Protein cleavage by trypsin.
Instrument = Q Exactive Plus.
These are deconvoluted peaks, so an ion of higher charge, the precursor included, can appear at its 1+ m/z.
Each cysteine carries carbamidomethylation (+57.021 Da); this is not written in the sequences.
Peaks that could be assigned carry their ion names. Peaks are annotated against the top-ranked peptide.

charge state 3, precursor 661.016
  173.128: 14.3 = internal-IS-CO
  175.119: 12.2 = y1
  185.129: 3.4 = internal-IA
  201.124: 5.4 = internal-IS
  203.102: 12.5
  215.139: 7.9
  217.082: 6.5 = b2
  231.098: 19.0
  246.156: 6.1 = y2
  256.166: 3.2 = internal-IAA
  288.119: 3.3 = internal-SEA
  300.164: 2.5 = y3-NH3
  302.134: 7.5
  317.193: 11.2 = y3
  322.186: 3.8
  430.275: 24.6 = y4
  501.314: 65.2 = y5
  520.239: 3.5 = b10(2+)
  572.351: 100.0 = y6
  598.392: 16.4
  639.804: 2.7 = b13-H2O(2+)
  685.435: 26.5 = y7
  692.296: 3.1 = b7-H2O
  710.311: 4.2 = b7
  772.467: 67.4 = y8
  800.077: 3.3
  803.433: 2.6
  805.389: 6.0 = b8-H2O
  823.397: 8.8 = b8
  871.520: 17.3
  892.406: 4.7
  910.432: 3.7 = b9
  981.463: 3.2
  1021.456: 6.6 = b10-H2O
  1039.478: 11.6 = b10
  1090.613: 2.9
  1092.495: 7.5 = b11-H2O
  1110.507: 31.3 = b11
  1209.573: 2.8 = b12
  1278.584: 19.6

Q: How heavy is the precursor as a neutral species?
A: The calculation (m/z − 1.00728) × 3 returns 1980.026 Da.

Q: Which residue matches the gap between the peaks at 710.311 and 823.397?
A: A residue mass of 113.084, that of leucine or isoleucine (L/I), matches the observed gap of 113.086.

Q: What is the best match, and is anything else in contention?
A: ESGGLHEISEAVSIAAIAAR
Certainty: 99%
Alternative assignments: n/a

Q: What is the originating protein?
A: Methyl-accepting transducer domain-containing protein (NVIE_028690, A0A060HKV1), residues 47 to 66.

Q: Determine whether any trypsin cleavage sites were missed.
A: Zero missed sites.

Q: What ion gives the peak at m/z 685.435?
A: m/z 685.435 is labelled y7, which refers to the last 7 residues (IAAIAAR), charge 1+.